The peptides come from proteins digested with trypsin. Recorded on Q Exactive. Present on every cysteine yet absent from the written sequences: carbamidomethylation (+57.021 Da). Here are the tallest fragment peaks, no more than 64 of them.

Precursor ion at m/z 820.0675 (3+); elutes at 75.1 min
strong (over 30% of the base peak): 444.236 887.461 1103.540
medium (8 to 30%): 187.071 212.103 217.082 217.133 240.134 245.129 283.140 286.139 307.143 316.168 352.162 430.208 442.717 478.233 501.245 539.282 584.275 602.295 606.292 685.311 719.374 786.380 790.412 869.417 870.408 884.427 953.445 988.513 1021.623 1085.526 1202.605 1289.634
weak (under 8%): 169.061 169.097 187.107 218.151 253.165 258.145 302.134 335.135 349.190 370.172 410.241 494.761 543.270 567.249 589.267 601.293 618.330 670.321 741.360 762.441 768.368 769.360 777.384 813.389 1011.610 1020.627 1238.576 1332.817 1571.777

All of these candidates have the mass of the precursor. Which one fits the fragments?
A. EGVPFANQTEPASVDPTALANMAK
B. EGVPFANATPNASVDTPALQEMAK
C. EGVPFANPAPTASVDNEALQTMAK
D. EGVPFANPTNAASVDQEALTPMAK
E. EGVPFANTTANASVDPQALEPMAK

(B)
The b and y ions that match come to 5 for A, 18 for B, 5 for C, 10 for D and 7 for E.

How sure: 0.99
Labelled peaks:
y8 887.461
y10 1103.540
y8 2+ 444.236
b2 187.071
y9 988.513
internal PN 212.103
internal PFANAT 602.295
internal PNA 283.140
y6 719.374
y5 606.292
b3 286.139
y7 790.412
y4 478.233
internal PF-CO 217.133
y11 1202.605
internal PFANA 501.245
b8 786.380
b9-NH3 870.408
internal PFAN 430.208
y10-H2O 1085.526
b9-H2O 869.417
internal PFA 316.168
y12 1289.634
internal DT 217.082
internal PF 245.129
internal PALQE 539.282
internal PA 169.097
y3 349.190
b2-H2O 169.061
b13-H2O 1238.576
internal SV 187.107
b6 601.293
a3 258.145
b8-H2O 768.368
internal PALQ 410.241
internal PNAS 370.172
y2 218.151
y15 1571.777
b8-NH3 769.360
internal PALQEM 670.321
y9 2+ 494.761
y5-NH3 589.267
y10-H2O 2+ 543.270
y15-H2O 2+ 777.384
internal SVD 302.134